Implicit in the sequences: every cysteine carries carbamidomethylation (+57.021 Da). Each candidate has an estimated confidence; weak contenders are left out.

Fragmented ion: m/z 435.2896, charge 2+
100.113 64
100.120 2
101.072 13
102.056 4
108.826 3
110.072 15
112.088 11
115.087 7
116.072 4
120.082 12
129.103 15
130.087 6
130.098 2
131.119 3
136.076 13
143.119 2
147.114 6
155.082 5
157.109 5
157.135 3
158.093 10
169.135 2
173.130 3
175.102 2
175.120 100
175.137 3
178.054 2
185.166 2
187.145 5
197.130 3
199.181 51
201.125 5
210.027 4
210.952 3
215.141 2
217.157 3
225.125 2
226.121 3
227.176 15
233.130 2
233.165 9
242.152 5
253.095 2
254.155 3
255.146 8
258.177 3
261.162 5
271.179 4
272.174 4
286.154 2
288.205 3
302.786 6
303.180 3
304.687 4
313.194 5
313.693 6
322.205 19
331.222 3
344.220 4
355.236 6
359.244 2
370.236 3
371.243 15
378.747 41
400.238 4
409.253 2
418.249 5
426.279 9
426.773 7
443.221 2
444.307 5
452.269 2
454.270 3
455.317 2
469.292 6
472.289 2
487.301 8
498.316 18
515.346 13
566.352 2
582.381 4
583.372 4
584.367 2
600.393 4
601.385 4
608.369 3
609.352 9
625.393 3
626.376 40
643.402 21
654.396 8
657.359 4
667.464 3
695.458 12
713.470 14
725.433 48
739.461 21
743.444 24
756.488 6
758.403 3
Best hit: ILQALRR [firm]
Modifications: none
Formula: C38H72N14O9
Precursor mass error: +4.6 ppm
Neutral mass: 868.565 Da
Order taken from the database: none
Ions assigned:
175.120: y1
199.181: a2
378.747: y6²⁺
626.376: y5-NH3
643.402: y5
739.461: y6-NH3
322.205: y5²⁺
498.316: y4-NH3
227.176: b2
515.346: y4
101.072: imm Q
695.458: b6
112.088: imm R-NH3
158.093: y1-NH3
426.279: b4
426.773: parent-NH3²⁺
469.292: internal-QALR
355.236: b3
313.693: y5-NH3²⁺
756.488: y6
242.152: internal-LQ
444.307: y3
157.109: y1-H2O
667.464: a6
258.177: y4²⁺
331.222: y2
370.236: y6-NH3²⁺

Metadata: The study covers Mus musculus and Rattus norvegicus. Protease used: trypsin. Fragmentation mode: HCD.